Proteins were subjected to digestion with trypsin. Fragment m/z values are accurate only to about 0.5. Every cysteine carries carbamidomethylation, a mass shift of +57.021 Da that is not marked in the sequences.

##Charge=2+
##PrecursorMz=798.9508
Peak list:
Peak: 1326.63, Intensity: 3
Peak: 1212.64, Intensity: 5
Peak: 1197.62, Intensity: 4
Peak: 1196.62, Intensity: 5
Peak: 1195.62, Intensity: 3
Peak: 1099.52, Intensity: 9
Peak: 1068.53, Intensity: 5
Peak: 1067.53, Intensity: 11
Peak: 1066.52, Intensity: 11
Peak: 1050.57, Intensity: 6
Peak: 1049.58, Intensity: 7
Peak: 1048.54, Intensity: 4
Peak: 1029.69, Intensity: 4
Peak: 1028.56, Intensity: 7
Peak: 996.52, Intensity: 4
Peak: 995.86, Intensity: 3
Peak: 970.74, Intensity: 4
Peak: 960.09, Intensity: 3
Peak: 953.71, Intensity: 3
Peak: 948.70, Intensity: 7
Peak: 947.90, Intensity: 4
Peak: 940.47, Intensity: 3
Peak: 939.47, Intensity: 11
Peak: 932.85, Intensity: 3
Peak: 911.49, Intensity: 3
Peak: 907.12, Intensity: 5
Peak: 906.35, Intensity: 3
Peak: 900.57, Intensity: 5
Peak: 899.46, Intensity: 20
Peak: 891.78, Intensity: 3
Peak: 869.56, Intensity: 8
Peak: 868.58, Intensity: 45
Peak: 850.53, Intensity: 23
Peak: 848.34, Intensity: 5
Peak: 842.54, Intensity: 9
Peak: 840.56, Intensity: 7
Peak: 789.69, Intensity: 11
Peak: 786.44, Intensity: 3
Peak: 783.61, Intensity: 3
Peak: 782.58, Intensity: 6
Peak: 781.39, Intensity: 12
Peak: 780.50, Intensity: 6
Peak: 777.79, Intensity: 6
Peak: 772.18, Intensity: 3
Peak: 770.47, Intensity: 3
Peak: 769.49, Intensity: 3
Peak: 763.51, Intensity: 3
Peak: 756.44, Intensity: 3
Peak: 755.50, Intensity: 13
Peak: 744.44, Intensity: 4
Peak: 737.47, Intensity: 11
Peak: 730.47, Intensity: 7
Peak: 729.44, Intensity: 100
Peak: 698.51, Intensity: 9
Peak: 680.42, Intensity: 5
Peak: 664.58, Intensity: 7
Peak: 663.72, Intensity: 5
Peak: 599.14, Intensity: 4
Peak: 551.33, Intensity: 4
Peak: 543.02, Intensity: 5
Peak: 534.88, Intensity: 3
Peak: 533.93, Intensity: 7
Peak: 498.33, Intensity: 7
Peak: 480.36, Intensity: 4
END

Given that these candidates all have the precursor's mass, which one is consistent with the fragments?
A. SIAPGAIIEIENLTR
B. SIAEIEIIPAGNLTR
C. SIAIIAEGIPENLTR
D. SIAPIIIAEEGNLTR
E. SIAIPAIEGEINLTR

Option C.

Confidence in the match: 99%
Fragment ions:
* 729.44 = y_6
* 868.58 = b_9
* 850.53 = b_9-H2O
* 899.46 = y_8
* 755.50 = b_8
* 737.47 = b_8-H2O
* 1099.52 = y_10
* 698.51 = b_7
* 842.54 = y_7
* 869.56 = b_9 isotope
* 1028.56 = y_9
* 730.47 = y_6 isotope
* 840.56 = a_9
* 498.33 = b_5
* 900.57 = y_8 isotope
* 680.42 = b_7-H2O
* 1212.64 = y_11
* 1029.69 = y_9 isotope
* 551.33 = b_6-H2O
* 480.36 = b_5-H2O
* 756.44 = b_8 isotope